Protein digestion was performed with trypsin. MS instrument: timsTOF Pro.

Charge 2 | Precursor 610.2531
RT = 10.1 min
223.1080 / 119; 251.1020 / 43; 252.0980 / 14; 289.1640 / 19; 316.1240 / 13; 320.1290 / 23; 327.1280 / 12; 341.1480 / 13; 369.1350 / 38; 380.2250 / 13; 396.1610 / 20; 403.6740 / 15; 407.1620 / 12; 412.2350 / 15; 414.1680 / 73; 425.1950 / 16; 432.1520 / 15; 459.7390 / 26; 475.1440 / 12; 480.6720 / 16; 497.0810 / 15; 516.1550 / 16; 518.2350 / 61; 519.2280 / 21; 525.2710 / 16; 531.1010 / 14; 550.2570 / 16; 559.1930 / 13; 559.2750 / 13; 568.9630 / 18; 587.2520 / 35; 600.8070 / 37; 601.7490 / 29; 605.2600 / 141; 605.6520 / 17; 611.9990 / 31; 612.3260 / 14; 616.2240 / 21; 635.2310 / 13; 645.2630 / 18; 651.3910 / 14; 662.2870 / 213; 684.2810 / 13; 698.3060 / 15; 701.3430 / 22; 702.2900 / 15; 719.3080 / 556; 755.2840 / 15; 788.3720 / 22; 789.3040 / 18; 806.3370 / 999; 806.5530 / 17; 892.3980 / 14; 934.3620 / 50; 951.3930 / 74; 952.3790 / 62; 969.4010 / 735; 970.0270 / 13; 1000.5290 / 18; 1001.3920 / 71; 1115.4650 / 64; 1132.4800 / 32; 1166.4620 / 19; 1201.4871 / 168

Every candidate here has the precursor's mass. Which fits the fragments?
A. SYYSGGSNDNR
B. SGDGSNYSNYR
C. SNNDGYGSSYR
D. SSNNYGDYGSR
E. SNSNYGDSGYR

The answer is A, SYYSGGSNDNR.

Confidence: 99%
Assigned peaks: 289.1640 is y2, 518.2350 is y4, 605.2600 is y5, 662.2870 is y6, 719.3080 is y7, 806.3370 is y8, 403.6740 is y8++, 969.4010 is y9, 1132.4800 is y10, 251.1020 is b2, 414.1680 is b3, 587.2520 is y5-H2O, 645.2630 is y6-NH3, 702.2900 is y7-NH3, 789.3040 is y8-NH3, 951.3930 is y9-H2O, 952.3790 is y9-NH3, 396.1610 is b3-H2O, 223.1080 is a2, 601.7490 is prec-NH3++, 316.1240 is GGSN internal